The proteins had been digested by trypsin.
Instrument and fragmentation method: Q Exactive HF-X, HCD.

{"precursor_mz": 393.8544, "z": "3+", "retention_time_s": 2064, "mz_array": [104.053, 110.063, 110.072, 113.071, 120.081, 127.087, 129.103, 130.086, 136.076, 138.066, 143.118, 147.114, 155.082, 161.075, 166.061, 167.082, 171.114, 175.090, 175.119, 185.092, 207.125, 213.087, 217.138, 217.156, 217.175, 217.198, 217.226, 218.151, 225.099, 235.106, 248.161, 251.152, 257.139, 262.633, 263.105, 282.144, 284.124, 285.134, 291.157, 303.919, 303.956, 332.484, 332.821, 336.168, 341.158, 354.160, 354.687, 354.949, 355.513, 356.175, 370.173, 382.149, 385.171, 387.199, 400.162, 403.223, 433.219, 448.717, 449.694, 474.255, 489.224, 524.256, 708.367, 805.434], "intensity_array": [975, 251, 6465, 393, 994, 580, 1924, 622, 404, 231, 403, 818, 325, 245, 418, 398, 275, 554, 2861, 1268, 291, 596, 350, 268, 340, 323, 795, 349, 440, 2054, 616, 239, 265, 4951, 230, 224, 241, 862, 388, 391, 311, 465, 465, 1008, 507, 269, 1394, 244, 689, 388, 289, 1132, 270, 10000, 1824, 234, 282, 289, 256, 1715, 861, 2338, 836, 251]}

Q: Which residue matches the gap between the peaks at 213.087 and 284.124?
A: Here the gap is 71.037, a match for alanine (A) with its residue mass of 71.037.

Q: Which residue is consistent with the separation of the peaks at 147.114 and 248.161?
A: The gap is 101.047, which matches threonine (T), residue mass 101.048.

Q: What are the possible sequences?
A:
  DPAGMPHPETK (confidence 0.99)

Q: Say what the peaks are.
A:
ion	m/z
y1+	147.11
y2+	248.16
y4+	474.26
y6+	708.37
y6++	354.69
y8++	448.72
y10+++	355.51
b2+	213.09
b3+	284.12
y1-H2O+	129.10
y1-NH3+	130.09
a2+	185.09
imm(M)	104.05
imm(H)	110.07